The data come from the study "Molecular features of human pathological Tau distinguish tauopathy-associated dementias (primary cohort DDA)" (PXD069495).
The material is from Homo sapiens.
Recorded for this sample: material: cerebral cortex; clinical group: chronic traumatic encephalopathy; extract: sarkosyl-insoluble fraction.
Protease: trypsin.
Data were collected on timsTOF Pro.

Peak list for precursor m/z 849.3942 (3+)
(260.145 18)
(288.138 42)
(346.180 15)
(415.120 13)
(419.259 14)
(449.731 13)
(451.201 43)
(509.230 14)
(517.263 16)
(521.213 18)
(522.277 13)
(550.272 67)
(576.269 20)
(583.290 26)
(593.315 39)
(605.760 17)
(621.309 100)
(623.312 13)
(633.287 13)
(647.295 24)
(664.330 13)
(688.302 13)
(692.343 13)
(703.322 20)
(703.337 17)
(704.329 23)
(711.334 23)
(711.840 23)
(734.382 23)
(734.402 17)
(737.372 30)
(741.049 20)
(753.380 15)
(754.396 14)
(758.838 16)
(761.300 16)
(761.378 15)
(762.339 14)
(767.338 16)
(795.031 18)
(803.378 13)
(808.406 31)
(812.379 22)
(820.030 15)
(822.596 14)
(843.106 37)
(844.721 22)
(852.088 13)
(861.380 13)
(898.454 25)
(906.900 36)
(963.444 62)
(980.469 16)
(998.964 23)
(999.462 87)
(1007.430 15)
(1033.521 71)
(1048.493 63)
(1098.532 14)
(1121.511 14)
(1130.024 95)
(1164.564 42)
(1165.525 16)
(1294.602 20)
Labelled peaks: 737.372 y_7 | 808.406 y_8 | 1033.521 y_11 | 517.263 y_11²⁺ | 1164.564 y_12 | 647.295 y_13²⁺ | 711.334 y_14²⁺ | 906.900 y_17²⁺ | 963.444 y_18²⁺ | 998.964 y_19²⁺ | 1048.493 y_20²⁺ | 1130.024 y_21²⁺ | 288.138 b_2 | 451.201 b_3 | 550.272 b_4 | 621.309 b_5 | 734.382 b_6 | 767.338 y_15-NH3²⁺ | 1121.511 y_21-NH3²⁺ | 260.145 a_2 | 522.277 a_4 | 593.315 a_5 | 711.840 y_14²⁺+i
Assignment: LC[Propionamide]YVALDFEQEMAT[Dehydrated]AASSSSLEK (85%)
PTMs: propionamide on C2 and dehydration on T14; Elemental formula: C110H172N26O39S2; Theoretical neutral mass: 2545.1716 Da; Share of listed intensity explained: 55%; Cleavages seen: 11 of 22; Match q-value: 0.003